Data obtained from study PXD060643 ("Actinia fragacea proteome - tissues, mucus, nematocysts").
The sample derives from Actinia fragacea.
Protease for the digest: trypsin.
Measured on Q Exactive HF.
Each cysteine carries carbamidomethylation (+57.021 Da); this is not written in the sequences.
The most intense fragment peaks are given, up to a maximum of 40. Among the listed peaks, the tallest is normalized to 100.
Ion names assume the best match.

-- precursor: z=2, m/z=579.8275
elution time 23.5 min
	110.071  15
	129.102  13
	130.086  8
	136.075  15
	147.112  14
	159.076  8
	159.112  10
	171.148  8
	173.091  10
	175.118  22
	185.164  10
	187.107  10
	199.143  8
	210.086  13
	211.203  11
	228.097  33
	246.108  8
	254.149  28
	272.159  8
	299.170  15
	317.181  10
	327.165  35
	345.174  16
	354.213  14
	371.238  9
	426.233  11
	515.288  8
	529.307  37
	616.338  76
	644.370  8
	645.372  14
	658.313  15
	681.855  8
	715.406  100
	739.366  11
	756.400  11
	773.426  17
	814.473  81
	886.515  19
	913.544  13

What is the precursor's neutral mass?
Multiplying (m/z − 1.00728) by 2 gives a neutral mass of 1157.640 Da.

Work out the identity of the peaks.
ion	m/z
b2	159.076
int. SV-CO	159.112
int. VV-CO	171.148
y1	175.118
int. SV	187.107
int. VV	199.143
b3-H2O	228.097
b3	246.108
a4	317.181
b4-H2O	327.165
b4	345.174
y3-NH3	354.213
y3	371.238
b5-H2O	426.233
y5	529.307
y6	616.338
y7	715.406
y8	814.473
y9	913.544

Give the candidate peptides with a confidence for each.
ASSVVVSGTPVR (confidence 0.99)